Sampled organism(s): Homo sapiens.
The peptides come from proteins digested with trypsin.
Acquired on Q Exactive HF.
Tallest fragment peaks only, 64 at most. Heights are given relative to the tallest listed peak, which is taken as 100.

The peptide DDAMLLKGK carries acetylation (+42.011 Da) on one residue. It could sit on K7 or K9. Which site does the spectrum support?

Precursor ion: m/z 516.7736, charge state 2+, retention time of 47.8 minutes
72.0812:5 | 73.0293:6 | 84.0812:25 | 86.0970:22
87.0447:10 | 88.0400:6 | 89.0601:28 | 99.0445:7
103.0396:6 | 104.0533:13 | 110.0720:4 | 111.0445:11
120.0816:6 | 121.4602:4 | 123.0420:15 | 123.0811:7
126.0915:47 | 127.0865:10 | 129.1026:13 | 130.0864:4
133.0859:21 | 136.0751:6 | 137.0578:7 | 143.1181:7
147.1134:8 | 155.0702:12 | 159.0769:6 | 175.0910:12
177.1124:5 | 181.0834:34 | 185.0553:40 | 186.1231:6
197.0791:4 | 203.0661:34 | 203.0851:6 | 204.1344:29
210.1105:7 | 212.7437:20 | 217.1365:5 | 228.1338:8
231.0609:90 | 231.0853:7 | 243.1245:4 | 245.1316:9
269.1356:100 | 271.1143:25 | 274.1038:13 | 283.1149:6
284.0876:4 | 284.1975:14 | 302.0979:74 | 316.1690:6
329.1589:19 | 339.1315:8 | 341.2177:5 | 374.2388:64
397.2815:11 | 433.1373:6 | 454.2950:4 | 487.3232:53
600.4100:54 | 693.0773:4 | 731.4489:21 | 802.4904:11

The modification is placed on K7, which gives DDAMLLK(+42.01)GK. Modification at K7 explains y1 at 147.1134 and y2 at 204.1344; modification at K9 does not.

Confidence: confident
Peak labels:
* 84.0812 = imm. K-NH3
* 86.0970 = imm. L/I
* 88.0400 = a1
* 104.0533 = imm. M
* 126.0915 = imm. K(ac)-NH3
* 129.1026 = y1-H2O
* 130.0864 = y1-NH3
* 143.1181 = imm. K(ac)
* 147.1134 = y1
* 175.0910 = internal AM-CO
* 186.1231 = y2-H2O
* 203.0661 = a2
* 203.0851 = internal AM
* 204.1344 = y2
* 217.1365 = internal ML-CO
* 228.1338 = internal K(+42.01)G
* 231.0609 = b2
* 245.1316 = internal ML
* 274.1038 = a3
* 284.0876 = b3-H2O
* 284.1975 = internal LK(+42.01)
* 302.0979 = b3
* 316.1690 = internal AML
* 341.2177 = internal LK(+42.01)G
* 374.2388 = y3
* 397.2815 = internal LLK(+42.01)
* 433.1373 = b4
* 487.3232 = y4
* 600.4100 = y5
* 731.4489 = y6
* 802.4904 = y7